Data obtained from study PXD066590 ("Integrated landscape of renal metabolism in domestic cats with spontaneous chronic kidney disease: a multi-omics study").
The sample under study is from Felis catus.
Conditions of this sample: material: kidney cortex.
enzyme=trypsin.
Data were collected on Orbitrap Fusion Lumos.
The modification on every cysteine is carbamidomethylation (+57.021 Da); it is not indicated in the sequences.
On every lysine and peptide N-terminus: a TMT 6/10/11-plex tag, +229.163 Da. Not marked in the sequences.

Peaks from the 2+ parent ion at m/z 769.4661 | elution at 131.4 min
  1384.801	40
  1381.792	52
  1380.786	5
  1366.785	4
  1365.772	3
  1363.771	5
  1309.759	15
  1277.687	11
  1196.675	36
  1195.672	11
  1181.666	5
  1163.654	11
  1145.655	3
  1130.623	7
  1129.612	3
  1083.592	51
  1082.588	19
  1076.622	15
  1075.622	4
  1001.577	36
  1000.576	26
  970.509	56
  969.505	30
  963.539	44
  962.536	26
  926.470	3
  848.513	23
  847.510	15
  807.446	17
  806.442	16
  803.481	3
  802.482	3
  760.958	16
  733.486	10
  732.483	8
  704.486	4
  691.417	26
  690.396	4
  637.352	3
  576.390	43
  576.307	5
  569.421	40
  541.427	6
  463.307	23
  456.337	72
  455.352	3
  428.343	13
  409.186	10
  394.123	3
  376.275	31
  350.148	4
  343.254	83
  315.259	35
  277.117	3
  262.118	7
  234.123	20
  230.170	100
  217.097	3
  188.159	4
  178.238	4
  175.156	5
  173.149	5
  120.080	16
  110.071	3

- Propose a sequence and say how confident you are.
  LIIYDDLSK - 99%

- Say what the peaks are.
  230.170: tag ion; 315.259: a1; 343.254: b1; 376.275: y1; 394.123: int YDD; 428.343: a2; 456.337: b2; 463.307: y2; 541.427: a3; 569.421: b3; 576.390: y3; 691.417: y4; 704.486: a4; 732.483: b4; 806.442: y5; 847.510: b5; 962.536: b6; 969.505: y6; 1075.622: b7; 1082.588: y7; 1195.672: y8

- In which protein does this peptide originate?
  ATP synthase subunit alpha (ATP5F1A, A0ABI7YD11), residues 308 to 316.

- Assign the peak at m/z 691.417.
  The ion y4 gives the peak at m/z 691.417; it corresponds to the last 4 residues (DLSK), charge 1+.

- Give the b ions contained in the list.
  b1, b2, b3, b4, b5, b6 and b7.

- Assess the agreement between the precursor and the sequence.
  m/z calculated: 769.4657. Resulting error: +0.5 ppm.